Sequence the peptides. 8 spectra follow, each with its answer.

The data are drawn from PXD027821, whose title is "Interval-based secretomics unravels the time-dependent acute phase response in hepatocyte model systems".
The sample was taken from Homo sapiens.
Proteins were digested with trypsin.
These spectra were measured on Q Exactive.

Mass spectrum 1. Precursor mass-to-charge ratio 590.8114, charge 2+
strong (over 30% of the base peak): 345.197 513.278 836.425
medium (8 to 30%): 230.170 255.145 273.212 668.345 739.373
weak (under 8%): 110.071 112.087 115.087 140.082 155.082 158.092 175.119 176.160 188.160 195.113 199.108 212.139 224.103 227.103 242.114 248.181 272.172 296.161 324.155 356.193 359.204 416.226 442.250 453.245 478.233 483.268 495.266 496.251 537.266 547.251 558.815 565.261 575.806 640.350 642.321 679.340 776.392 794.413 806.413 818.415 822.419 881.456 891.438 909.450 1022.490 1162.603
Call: [TMT6plex]-DPPEPGSPR
P(correct): 0.99
Other candidates: none found
Labelled peaks: 836.425 y8 | 345.197 b1 | 513.278 y5 | 668.345 b4 | 230.170 intact tag | 255.145 y2-NH3 | 739.373 y7 | 640.350 a4 | 442.250 b2 | 272.172 y2 | 324.155 int. PPE | 818.415 y8-H2O | 496.251 y5-NH3 | 175.119 y1 | 909.450 b7 | 881.456 a7 | 565.261 int. PPEPGS | 227.103 int. PE | 822.419 b6 | 242.114 int. PGS | 642.321 y6 | 158.092 y1-NH3 | 495.266 y5-H2O | 478.233 int. PPEPG | 155.082 int. PG | 112.087 R-NH3 immonium | 891.438 b7-H2O | 359.204 y3 | 195.113 int. PP | 224.103 int. PGS-H2O | 416.226 y4 | 199.108 int. PE-CO

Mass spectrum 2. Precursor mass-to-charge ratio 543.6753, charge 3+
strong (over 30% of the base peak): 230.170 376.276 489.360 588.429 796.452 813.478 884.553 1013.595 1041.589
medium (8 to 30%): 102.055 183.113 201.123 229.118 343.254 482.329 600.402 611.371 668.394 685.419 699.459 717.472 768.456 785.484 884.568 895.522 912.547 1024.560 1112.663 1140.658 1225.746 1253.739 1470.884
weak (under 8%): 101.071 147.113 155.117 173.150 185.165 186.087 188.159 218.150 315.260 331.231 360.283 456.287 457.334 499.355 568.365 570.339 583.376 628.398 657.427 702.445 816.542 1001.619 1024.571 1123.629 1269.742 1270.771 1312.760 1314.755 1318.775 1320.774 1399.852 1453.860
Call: [TMT6plex]-IREGQVEVLK[TMT6plex]
P(correct): 0.99
Other candidates: none found
Labelled peaks: 1041.589 b7 | 489.360 y2 | 376.276 y1 | 230.170 intact tag | 796.452 b5-NH3 | 1013.595 a7 | 588.429 y3 | 884.553 a6 | 813.478 b5 | 785.484 a5 | 717.472 y4 | 1140.658 b8 | 668.394 b4-NH3 | 685.419 b4 | 1112.663 a8 | 611.371 b3-NH3 | 102.055 E immonium | 912.547 b6 | 1024.560 b7-NH3 | 1253.739 b9 | 1225.746 a9 | 201.123 int. VE-CO | 482.329 b2-NH3 | 895.522 b6-NH3 | 600.402 a3 | 699.459 y4-H2O | 229.118 int. VE | 343.254 b1 | 816.542 y5 | 101.071 Q immonium | 499.355 b2 | 186.087 int. GQ | 315.260 a1 | 628.398 b3 | 1001.619 y7 | 1123.629 b8-NH3 | 657.427 a4 | 1269.742 y9-NH3

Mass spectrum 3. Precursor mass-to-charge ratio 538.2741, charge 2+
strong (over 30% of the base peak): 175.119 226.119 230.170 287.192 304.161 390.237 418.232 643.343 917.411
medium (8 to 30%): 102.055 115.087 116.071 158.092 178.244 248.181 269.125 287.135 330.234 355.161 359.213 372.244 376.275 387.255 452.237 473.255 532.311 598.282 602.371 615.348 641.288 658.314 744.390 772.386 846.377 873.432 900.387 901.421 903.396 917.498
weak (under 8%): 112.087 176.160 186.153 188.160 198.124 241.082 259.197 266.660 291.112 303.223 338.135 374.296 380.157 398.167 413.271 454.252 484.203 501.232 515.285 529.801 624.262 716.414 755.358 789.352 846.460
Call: [TMT6plex]-GMPQEER
P(correct): 0.98
Other candidates: none found
Labelled peaks: 418.232 b2 | 175.119 y1 | 304.161 y2 | 230.170 intact tag | 643.343 b4 | 390.237 a2 | 287.192 b1 | 226.119 int. PQ | 658.314 y5 | 772.386 b5 | 744.390 a5 | 355.161 int. PQE | 641.288 y5-NH3 | 615.348 a4 | 158.092 y1-NH3 | 102.055 E immonium | 901.421 b6 | 873.432 a6 | 287.135 y2-NH3 | 484.203 int. PQEE | 789.352 y6 | 112.087 R-NH3 immonium | 515.285 b3 | 259.197 a1 | 198.124 int. PQ-CO | 755.358 b5-NH3

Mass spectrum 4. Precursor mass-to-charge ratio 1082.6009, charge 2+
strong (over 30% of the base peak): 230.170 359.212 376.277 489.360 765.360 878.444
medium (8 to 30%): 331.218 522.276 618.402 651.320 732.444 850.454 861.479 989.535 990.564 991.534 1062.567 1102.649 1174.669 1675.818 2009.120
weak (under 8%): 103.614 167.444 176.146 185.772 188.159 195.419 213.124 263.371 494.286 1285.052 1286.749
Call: [TMT6plex]-EYENIIALQENELK[TMT6plex]
P(correct): 0.99
Other candidates: none found
Labelled peaks: 230.170 intact tag | 765.360 b4 | 376.277 y1 | 878.444 b5 | 359.212 b1 | 489.360 y2 | 991.534 b6 | 651.320 b3 | 1062.567 b7 | 861.479 y5 | 850.454 a5 | 618.402 y3 | 331.218 a1 | 522.276 b2 | 989.535 y6 | 1675.818 b12 | 732.444 y4 | 1286.749 y9 | 494.286 a2

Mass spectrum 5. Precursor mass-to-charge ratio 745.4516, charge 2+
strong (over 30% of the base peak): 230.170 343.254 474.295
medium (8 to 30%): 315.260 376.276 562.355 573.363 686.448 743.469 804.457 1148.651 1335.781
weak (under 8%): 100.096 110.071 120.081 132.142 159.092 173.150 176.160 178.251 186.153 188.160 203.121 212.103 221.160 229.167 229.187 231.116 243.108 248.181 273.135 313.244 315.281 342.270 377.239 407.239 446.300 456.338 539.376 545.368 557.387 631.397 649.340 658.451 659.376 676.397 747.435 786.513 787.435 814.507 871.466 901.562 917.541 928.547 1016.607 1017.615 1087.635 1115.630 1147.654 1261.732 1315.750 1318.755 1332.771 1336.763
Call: [TMT6plex]-IMVLGANWK[TMT6plex]
P(correct): 0.99
Other candidates: none found
Labelled peaks: 230.170 intact tag | 474.295 b2 | 343.254 b1 | 315.260 a1 | 573.363 b3 | 376.276 y1 | 562.355 y2 | 804.457 y5 | 686.448 b4 | 743.469 b5 | 545.368 a3 | 676.397 y3 | 917.541 y6 | 928.547 b7 | 814.507 b6 | 446.300 a2 | 159.092 W immonium | 747.435 y4 | 1147.654 y8 | 1016.607 y7 | 786.513 a6 | 203.121 int. MV-CO | 231.116 int. MV | 787.435 y5-NH3 | 658.451 a4 | 243.108 int. GAN | 659.376 y3-NH3

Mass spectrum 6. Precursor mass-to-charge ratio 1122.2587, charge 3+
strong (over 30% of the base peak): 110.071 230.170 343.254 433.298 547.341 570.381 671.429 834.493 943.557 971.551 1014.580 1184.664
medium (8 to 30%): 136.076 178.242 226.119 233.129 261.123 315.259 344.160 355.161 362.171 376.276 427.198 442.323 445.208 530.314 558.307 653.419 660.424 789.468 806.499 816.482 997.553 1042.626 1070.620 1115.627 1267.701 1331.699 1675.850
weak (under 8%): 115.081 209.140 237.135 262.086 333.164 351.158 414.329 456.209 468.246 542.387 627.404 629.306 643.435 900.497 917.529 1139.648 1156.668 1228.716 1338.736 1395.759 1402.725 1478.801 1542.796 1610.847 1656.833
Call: [TMT6plex]-IVQTYHVNM[Oxidation]AGTNPYTTITPQEINGK[TMT6plex]
P(correct): 0.99
Other candidates: none found
Labelled peaks: 971.551 b6 | 230.170 intact tag | 834.493 b5 | 110.071 H immonium | 671.429 b4 | 1014.580 y7 | 1184.664 b8 | 547.341 y3 | 433.298 y2 | 943.557 a6 | 343.254 b1 | 570.381 b3 | 1070.620 b7 | 442.323 b2 | 136.076 Y immonium | 660.424 y4 | 355.161 int. PQE | 233.129 int. PY-CO | 806.499 a5 | 816.482 b5-H2O | 226.119 int. PQ | 315.259 a1 | 376.276 y1 | 1115.627 y8 | 261.123 int. PY | 789.468 y5 | 653.419 b4-H2O | 1267.701 b9-CH4SO | 344.160 int. PYT-H2O | 1042.626 a7 | 1331.699 b9 | 530.314 y3-NH3 | 997.553 y7-NH3 | 362.171 int. PYT | 262.086 int. NM[Oxidation] | 1338.736 b10-CH4SO | 643.435 a4 | 900.497 y6-NH3 | 917.529 y6 | 1156.668 a8 | 1542.796 b12-H2O | 1610.847 b13-CH4SO | 456.209 int. TPQE | 1656.833 b13-H2O | 209.140 int. HV-CO | 468.246 int. PQEI | 1228.716 y9 | 237.135 int. HV | 1395.759 b11-CH4SO | 414.329 a2 | 542.387 a3 | 1402.725 b10

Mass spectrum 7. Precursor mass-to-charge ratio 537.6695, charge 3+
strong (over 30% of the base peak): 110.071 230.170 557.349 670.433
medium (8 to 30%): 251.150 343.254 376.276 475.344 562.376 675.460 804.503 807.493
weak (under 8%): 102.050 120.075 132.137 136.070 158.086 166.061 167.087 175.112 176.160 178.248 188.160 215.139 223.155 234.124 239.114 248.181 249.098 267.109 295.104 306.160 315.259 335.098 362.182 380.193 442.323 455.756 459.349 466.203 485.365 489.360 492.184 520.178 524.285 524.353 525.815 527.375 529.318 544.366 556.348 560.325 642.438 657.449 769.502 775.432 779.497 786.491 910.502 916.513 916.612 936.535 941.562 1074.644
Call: [TMT6plex]-IVDIHELSVK[TMT6plex]
P(correct): 0.99
Other candidates: none found
Labelled peaks: 110.071 H immonium | 557.349 b3 | 670.433 b4 | 230.170 intact tag | 562.376 y3 | 376.276 y1 | 675.460 y4 | 804.503 y5 | 475.344 y2 | 343.254 b1 | 807.493 b5 | 251.150 int. IH | 315.259 a1 | 936.535 b6 | 380.193 int. IHE | 442.323 b2 | 267.109 int. HE | 642.438 a4 | 786.491 y5-H2O | 779.497 a5 | 941.562 y6 | 249.098 int. HE-H2O | 239.114 int. HE-CO | 223.155 int. IH-CO | 362.182 int. IHE-H2O | 657.449 y4-H2O | 544.366 y3-H2O

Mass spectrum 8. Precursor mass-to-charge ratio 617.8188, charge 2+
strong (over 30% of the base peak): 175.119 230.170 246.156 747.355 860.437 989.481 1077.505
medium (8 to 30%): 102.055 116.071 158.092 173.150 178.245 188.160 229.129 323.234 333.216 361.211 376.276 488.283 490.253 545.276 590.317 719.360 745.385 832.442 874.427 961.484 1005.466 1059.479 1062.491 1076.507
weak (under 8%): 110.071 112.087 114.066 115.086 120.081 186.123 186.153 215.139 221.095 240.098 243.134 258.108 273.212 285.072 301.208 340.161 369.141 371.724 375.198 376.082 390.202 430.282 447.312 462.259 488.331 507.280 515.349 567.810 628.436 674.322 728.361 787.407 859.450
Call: [TMT6plex]-MEQELEAR
P(correct): 0.99
Other candidates: none found
Labelled peaks: 747.355 b4 | 246.156 y2 | 230.170 intact tag | 175.119 y1 | 989.481 b6 | 860.437 b5 | 490.253 b2 | 158.092 y1-NH3 | 488.283 y4 | 361.211 b1 | 874.427 y7 | 719.360 a4 | 229.129 y2-NH3 | 745.385 y6 | 961.484 a6 | 102.055 E immonium | 333.216 a1 | 590.317 a3 | 832.442 a5 | 462.259 a2 | 375.198 y3 | 112.087 R-NH3 immonium | 258.108 int. EQ | 240.098 int. EQ-H2O | 215.139 int. EL-CO | 728.361 y6-NH3 | 243.134 int. EL